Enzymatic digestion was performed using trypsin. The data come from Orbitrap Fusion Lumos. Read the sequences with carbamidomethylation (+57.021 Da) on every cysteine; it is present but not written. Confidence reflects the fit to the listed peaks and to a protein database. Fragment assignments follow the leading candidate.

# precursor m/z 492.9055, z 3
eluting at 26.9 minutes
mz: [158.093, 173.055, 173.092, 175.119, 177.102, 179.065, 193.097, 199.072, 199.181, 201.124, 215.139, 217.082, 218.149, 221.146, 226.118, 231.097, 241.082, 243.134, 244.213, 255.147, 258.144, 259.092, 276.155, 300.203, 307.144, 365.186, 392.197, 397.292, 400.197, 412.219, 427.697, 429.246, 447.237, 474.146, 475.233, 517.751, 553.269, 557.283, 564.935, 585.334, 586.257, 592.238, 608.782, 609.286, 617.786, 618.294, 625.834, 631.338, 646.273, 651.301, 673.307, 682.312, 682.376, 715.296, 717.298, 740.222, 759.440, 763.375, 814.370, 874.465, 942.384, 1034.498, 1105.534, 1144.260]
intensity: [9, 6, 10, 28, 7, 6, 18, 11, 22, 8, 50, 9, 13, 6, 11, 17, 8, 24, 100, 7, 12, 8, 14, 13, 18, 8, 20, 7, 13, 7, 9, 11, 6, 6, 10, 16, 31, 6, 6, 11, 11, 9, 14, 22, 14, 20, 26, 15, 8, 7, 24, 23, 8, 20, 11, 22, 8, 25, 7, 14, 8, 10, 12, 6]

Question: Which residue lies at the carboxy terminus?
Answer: Lysine, written K.

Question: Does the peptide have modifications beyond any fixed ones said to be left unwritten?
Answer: No modifications to list.

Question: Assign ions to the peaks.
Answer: 276.155 y(2) +EK, 631.338 y(5) +NQL, 759.440 y(6) +K, 874.465 y(7) +D, 1034.498 y(8) +C, 517.751 y(8)++, 1105.534 y(9) +A, 553.269 y(9)++, 617.786 y(10)++ +E, 682.312 y(11)++ +E, 243.134 b(2) +LE, 258.144 y(2)-H2O, 608.782 y(10)-H2O++, 673.307 y(11)-H2O++, 215.139 a(2)

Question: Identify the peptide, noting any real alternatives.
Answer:
* LEEACDKNQLEK (prob. 99%)

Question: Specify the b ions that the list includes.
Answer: b2.